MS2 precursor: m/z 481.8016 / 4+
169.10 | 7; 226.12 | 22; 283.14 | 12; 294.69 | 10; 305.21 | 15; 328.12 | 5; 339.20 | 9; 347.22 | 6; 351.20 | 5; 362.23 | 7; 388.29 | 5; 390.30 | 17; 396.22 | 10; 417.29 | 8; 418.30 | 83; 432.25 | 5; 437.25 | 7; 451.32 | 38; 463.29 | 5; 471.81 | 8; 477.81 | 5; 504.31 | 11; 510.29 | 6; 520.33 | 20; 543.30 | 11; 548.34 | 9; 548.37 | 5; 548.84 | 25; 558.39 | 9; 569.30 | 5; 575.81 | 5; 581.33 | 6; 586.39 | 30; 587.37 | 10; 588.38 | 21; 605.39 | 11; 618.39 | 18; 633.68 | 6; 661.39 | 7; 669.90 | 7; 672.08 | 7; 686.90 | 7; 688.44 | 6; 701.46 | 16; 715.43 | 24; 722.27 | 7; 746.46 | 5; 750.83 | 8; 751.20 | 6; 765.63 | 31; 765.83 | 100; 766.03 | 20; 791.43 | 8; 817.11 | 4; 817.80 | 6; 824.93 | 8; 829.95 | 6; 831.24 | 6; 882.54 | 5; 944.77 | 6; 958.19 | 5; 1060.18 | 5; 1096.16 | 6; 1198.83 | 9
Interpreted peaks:
mz,ion
451.32,y1 +K(tmtpro)
588.38,y2 +H
294.69,y2(2+)
701.46,y3 +L
471.81,y5(2+) +QL
520.33,y6(2+) +P
347.22,y6(3+)
548.84,y7(2+) +G
605.39,y8(2+) +L
669.90,y9(2+) +E
418.30,b1 +(tmtpro)-L
586.39,b3 +PA
715.43,b4 +E
463.29,y5-17(2+)
661.39,y9-17(2+)
390.30,a1
558.39,a3
169.10,internal-PA
226.12,internal-PQ
283.14,internal-GPQ
339.20,internal-PQL
396.22,internal-LGPQ
305.21,tag ion
Likeliest peptide: (tmtpro)-LPAELGPQLLHK(tmtpro) (99%)
Mods: a TMTpro tag on the N-terminus and a TMTpro tag on K12
Precursor mass error: -1.5 ppm
Intensity explained: 50%
From protein: COMM domain-containing protein 8 (COMMD8, Q9NX08)
Residues: 15-26
Neutral mass: 1923.177 Da

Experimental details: Sample origin: Homo sapiens. Urea lysis, LysC/trypsin digestion, HLB desalting, TMT labelling with a pooled internal standard per batch, high-pH reversed-phase offline fractionation, nano C18 180-min gradient, data-dependent HCD MS/MS on Orbitrap Astral. Sample details: run type: fraction series; material: spinal cord tissue; extract: high-pH reversed-phase peptide fraction; fraction: 23. Digestion protease: trypsin. Fragmentation: HCD; instrument: Orbitrap Astral.